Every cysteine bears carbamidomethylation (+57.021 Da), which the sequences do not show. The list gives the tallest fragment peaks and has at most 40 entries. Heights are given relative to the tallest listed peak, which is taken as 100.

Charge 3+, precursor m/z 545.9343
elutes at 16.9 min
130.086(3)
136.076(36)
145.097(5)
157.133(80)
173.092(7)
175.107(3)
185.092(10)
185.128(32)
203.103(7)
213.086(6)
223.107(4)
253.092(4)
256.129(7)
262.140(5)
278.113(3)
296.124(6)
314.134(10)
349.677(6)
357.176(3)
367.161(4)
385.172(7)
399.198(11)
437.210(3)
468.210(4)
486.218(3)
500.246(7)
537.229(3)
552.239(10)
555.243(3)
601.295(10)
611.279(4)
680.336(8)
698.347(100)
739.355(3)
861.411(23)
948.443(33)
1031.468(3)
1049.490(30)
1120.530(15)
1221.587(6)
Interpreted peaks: y2 = 262.140, y3 = 399.198, y4 = 500.246, y5 = 601.295, y6 = 698.347, y6^2 = 349.677, y7 = 861.411, y8 = 948.443, y9 = 1049.490, y10 = 1120.530, b2 = 185.128, y1-NH3 = 130.086, y6-H2O = 680.336, a2 = 157.133, TA-CO internal = 145.097, TA internal = 173.092, TT-CO internal = 175.107, TT-H2O internal = 185.092, TT internal = 203.103, HD internal = 253.092, PTTHD internal = 552.239, imm(Y) = 136.076
Peptide matches:
1. ALETTATSYPTTHDK, secure, 99%
Monoisotopic mass: 1634.7788 Da; Share of listed intensity explained: 84%; Bonds covered: 10 of 14; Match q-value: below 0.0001; Protein match: methylmalonate-semialdehyde dehydrogenase (CoA acylating) (SMACR_04851, A0A8S8ZY10); Location: 70-84; Protein's organism: Sordaria macrospora; Neutral mass: 1634.781 Da; Termini: one end was not made by the enzyme; Stretches of unproven order: A1-L2, E3-T5, D14-K15

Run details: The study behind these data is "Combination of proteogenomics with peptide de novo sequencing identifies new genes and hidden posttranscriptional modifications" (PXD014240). Derived from Sordaria macrospora. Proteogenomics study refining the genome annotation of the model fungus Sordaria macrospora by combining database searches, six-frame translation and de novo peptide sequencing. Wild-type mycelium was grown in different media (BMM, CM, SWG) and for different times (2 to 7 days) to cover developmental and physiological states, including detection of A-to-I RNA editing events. Recorded for this sample: strain: R19027 (wild type); genotype: wild type; genome: PRJNA391581; material: mycelium; time: 7 days; medium: BMM liquid medium; method: trypsin digestion, pH 8. The proteins underwent trypsin digestion.